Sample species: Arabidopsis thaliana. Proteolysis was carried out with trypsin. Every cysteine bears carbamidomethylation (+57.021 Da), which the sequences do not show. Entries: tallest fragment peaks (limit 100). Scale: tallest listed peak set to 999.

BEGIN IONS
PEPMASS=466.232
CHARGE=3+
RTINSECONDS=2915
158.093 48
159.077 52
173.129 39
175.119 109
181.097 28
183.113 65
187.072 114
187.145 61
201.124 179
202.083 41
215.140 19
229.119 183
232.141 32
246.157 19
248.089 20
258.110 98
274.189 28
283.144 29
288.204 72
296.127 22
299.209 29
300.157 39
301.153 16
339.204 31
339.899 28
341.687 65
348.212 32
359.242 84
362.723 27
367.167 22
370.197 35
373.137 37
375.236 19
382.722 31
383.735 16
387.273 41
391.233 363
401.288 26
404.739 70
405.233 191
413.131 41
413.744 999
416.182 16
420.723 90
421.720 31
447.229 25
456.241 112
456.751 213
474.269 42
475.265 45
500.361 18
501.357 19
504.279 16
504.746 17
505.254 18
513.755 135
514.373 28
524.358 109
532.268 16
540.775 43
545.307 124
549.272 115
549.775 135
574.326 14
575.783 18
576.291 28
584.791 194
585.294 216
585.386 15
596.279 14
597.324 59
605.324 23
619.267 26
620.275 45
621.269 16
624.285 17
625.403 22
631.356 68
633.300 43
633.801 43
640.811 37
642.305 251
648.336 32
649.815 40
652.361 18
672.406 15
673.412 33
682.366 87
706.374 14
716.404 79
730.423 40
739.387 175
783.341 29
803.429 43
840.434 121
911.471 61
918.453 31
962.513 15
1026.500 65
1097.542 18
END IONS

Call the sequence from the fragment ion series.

Converting the precursor at m/z 466.232 (3+) to neutral mass gives 1395.674 Da.

The y series is read from the C-terminus and starts from water plus a proton (19.018):
y1 175.119: +156.101 = R
y2 246.157: +71.038 = A
y3 359.242: +113.085 = L/I
y4 474.269: +115.027 = D
y5 545.307: +71.038 = A
y6 682.366: +137.059 = H
y7 739.387: +57.021 = G
y8 840.434: +101.047 = T
y9 911.471: +71.037 = A
y10 1026.500: +115.029 = D
y11 1097.542: +71.042 = A
From the last y ion up to MH+: 299.14 = unidentified residues

b ions: N-terminus first, starting mass one proton (1.007):
b2 229.119: +228.112 = a gap that may be D + L/I, or E + V, or M + P (this step gives no order)
b3 300.157: +71.038 = A

From these steps alone: [gap 228.112]AADATGHADLAR. L = Leu or Ile.

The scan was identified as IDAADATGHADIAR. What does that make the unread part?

Gap 228.112 -> ID (228.111)
Whole peptide: calculated 1395.674 Da, measured 1395.674.

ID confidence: very strong, 99%
Fragment matches: y13 2+ at 642.305 | y12 2+ isotope at 585.294 | y12 2+ at 584.791 | b2 at 229.119 | a2 at 201.124 | y7 at 739.387 | y10 2+ at 513.755 | y11 2+ isotope at 549.775 | y5 at 545.307 | y8 at 840.434 | y11 2+ at 549.272 | y9 2+ at 456.241 | y1 at 175.119 | internal DAA at 258.110 | y8 2+ at 420.723 | y6 at 682.366 | y3 at 359.242 | y10 at 1026.500 | y6 2+ at 341.687 | y9 at 911.471 | y1-NH3 at 158.093 | y13-H2O 2+ isotope at 633.801 | y13-H2O 2+ at 633.300 | y4 at 474.269 | b3 at 300.157 | internal DAAD at 373.137 | y7 2+ at 370.197 | y2 at 246.157 | y12-H2O 2+ at 575.783 | y11 at 1097.542 | y10-H2O 2+ at 504.746